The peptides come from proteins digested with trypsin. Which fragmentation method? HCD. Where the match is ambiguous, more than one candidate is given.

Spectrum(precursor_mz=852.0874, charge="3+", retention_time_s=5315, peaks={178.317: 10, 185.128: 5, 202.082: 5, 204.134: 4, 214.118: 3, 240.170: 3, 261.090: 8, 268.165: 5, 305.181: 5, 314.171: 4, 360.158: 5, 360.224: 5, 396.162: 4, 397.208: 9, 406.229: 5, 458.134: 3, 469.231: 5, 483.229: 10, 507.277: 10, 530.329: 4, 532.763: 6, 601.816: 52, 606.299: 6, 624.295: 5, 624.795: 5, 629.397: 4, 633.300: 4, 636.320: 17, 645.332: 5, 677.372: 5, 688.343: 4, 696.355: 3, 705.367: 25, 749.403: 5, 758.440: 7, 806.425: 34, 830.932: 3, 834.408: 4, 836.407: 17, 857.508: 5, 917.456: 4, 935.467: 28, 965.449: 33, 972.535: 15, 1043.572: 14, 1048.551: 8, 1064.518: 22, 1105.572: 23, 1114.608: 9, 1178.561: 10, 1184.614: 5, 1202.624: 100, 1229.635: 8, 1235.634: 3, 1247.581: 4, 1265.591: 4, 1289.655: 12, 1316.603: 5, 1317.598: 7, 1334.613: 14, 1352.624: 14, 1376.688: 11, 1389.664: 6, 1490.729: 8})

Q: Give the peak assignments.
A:
204.13 → y2
305.18 → y3
406.23 → y4
507.28 → y5
636.32 → y6
749.40 → y7
806.43 → y8
935.47 → y9
1048.55 → y10
1105.57 → y11
1202.62 → y12
601.82 → y12++
1289.66 → y13
645.33 → y13++
1376.69 → y14
1490.73 → y15
202.08 → b2
396.16 → b4
606.30 → b6
705.37 → b7
836.41 → b8
965.45 → b9
483.23 → b9++
1064.52 → b10
532.76 → b10++
1178.56 → b11
1265.59 → b12
633.30 → b12++
1352.62 → b13
917.46 → y9-H2O
1184.61 → y12-H2O
688.34 → b7-NH3
1247.58 → b12-H2O
624.30 → b12-H2O++
1334.61 → b13-H2O
677.37 → a7
214.12 → internal-VN
261.09 → internal-ME
268.17 → internal-GPL
360.16 → internal-VME
397.21 → internal-PGLE
624.80 → b12-H2O++ 13C

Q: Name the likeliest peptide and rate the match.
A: SNHGPLVMEVNSSPGLEGIETTTGK
Probability correct: 99%

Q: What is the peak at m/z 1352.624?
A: Assignment for m/z 1352.624: b13, i.e. the first 13 residues (SNHGPLVMEVNSS), charge 1+.

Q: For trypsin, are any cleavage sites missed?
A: None present.